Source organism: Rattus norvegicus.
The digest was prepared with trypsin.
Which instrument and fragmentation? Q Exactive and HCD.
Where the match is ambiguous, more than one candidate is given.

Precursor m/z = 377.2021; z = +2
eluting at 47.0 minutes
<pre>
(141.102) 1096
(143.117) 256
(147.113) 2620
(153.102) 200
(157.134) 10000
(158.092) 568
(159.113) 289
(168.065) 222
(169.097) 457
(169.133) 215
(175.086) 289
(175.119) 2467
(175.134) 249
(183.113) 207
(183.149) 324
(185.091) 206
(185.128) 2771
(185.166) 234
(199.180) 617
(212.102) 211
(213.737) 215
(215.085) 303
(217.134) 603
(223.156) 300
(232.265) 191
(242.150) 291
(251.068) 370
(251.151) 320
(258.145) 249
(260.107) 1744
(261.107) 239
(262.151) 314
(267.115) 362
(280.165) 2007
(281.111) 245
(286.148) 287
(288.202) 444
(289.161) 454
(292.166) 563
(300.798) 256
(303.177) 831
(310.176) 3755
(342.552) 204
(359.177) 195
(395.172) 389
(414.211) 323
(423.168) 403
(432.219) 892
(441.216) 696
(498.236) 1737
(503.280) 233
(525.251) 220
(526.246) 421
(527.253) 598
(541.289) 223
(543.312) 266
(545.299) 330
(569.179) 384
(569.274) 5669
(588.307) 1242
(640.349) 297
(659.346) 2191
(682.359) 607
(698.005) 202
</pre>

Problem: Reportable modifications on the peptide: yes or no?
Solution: No, nothing to report.

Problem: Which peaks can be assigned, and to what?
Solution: y1 at 147.113, y2 at 310.176, y3 at 441.216, y4 at 498.236, y5 at 569.274, y6 at 682.359, b2 at 185.128, y2-H2O at 292.166, a2 at 157.134, internal LAG at 242.150, internal AGM at 260.107, internal AGMY at 423.168

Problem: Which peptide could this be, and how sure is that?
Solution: ALAGMYK [99%]

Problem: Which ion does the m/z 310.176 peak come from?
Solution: The peak at m/z 310.176 is the ion y2, which here means the last 2 residues (YK), charge 1+.

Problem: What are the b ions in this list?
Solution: b2.